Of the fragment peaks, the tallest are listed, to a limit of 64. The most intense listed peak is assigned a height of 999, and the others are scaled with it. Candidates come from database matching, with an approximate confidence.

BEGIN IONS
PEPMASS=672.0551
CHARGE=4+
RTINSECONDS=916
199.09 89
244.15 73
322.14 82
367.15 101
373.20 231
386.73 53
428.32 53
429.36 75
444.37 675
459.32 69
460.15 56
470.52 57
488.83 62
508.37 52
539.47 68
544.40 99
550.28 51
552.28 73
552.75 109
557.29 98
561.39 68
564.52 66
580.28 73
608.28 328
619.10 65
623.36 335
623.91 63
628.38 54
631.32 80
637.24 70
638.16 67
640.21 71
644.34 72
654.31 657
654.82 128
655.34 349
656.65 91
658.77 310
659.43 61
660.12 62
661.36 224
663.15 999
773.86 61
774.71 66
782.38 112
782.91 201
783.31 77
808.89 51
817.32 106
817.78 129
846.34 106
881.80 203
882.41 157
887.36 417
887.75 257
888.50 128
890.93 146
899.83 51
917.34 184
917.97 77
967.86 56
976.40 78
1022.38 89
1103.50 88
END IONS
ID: EASKPHTTAAQDDTESEPESDSKPK
Confidence: 99%
Formula: C109H173N31O48 | Mass error: -5.1 ppm | Intensity explained: 29% | Bond coverage: 10 of 24 | Protein match: Eukaryotic peptide chain release factor GTP-binding subunit (AB1Y20_011655, A0AB34IKF1) | Protein's organism: Prymnesium parvum
Peak identities:
ion	m/z
y2	244.15
y4	459.32
y6	661.36
y8	887.36
y8²⁺	444.37
y10	1103.50
y10²⁺	552.28
y14²⁺	782.38
y15²⁺	846.34
y16²⁺	881.80
y17²⁺	917.34
y18²⁺	967.86
b17²⁺	899.83
y6-NH3	644.34
b10-H2O	976.40
b17-H2O²⁺	890.93
y5-NH3 or b16³⁺	557.29

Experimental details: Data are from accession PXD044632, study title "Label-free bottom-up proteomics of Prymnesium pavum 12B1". Sample source (organism): Prymnesium parvum. Recorded for this sample: strain: 12B1; material: lyophilized cell pellet; extract: tryptic peptides (urea/SDS lysate). Digestion: trypsin. Precursors were fragmented using CID; instrument: Orbitrap Fusion. The fragment scans are low resolution (about ±0.5 m/z).